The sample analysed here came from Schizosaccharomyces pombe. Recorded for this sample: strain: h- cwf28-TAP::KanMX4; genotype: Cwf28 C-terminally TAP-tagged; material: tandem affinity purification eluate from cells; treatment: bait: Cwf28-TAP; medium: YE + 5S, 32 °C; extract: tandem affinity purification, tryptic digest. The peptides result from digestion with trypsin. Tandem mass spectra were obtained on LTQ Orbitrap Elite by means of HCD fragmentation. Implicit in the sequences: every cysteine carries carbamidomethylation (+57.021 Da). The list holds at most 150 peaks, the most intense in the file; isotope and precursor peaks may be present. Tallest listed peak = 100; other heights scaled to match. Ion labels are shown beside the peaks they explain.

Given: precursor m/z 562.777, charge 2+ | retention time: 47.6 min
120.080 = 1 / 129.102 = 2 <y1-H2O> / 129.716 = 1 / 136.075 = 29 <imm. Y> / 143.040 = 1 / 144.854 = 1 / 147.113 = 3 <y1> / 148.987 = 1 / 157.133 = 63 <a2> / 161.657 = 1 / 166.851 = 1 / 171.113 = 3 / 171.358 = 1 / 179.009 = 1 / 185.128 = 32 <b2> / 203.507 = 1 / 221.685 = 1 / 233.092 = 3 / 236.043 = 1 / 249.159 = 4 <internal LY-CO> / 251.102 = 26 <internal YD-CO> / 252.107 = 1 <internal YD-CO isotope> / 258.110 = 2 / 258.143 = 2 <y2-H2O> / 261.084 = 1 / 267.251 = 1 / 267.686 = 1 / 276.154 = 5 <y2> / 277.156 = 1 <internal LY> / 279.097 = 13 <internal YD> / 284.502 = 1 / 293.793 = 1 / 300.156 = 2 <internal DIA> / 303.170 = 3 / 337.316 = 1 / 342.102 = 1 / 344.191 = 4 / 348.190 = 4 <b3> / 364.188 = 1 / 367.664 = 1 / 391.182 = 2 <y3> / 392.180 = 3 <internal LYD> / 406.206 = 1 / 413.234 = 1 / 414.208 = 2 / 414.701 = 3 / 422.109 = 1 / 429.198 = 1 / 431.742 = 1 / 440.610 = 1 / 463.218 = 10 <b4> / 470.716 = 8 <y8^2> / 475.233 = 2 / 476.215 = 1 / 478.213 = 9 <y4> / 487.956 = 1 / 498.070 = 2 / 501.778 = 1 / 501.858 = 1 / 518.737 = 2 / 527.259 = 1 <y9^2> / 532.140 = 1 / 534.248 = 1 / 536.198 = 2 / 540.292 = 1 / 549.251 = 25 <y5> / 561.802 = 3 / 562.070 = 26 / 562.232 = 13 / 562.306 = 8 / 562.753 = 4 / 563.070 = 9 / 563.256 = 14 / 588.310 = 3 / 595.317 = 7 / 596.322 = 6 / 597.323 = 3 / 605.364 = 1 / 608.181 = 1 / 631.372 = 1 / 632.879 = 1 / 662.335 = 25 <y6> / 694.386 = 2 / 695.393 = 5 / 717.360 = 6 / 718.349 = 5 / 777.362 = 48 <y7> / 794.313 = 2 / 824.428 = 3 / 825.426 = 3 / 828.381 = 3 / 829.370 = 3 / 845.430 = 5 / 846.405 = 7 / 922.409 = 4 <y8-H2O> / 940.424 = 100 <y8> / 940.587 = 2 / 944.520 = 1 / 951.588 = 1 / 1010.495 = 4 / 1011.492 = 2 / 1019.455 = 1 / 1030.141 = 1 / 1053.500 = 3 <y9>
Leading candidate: ALYDIASDEK, probability 99%
Chemical formula: C49H77N11O19; Calculated mass: 1123.5397 Da; Intensity explained: 65%; Backbone bonds with an ion: 9 of 9; Protein: WW domain-containing protein C2F3.14c (SPAC2F3.14c, O14097); Protein positions: 312-321; Taxon: Schizosaccharomyces pombe; Observed mass: 1123.539 Da